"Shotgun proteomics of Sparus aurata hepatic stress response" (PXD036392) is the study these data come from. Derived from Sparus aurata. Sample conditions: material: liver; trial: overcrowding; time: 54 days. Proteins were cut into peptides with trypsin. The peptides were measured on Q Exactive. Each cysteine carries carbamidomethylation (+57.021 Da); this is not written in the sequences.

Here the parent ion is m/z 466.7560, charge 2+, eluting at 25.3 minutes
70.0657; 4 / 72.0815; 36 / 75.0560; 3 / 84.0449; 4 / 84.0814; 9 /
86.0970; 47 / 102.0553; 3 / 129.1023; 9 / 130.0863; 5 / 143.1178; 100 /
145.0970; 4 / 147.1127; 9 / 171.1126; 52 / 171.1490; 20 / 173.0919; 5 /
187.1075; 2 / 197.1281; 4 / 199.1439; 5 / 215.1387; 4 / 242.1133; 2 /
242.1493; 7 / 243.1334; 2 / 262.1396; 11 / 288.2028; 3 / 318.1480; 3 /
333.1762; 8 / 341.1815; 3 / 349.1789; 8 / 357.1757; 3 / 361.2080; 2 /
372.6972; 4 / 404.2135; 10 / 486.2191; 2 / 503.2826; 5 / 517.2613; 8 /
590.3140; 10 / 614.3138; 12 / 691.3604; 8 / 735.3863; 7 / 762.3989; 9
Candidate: GLATSVAADK
Chance of being right: 99%
Mods: none
Elemental formula: C39H69N11O15
Calculated monoisotopic mass: 931.4975 Da
Precursor error: -0.0 ppm
Bonds covered: 8 of 9
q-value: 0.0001
Taxon: Sparus aurata
Observed mass: 931.497 Da
Ions assigned: 72.0815 -> imm. V | 84.0814 -> imm. K-NH3 | 86.0970 -> imm. L/I | 129.1023 -> y1-H2O | 130.0863 -> y1-NH3 | 143.1178 -> a2 | 145.0970 -> internal-AT-CO | 147.1127 -> y1 | 171.1126 -> b2 | 173.0919 -> internal-AT | 187.1075 -> internal-SV | 242.1493 -> b3 | 262.1396 -> y2 | 333.1762 -> y3 | 357.1757 -> internal-VAAD | 372.6972 -> y8-H2O++ | 404.2135 -> y4 | 503.2826 -> y5 | 590.3140 -> y6 | 691.3604 -> y7 | 762.3989 -> y8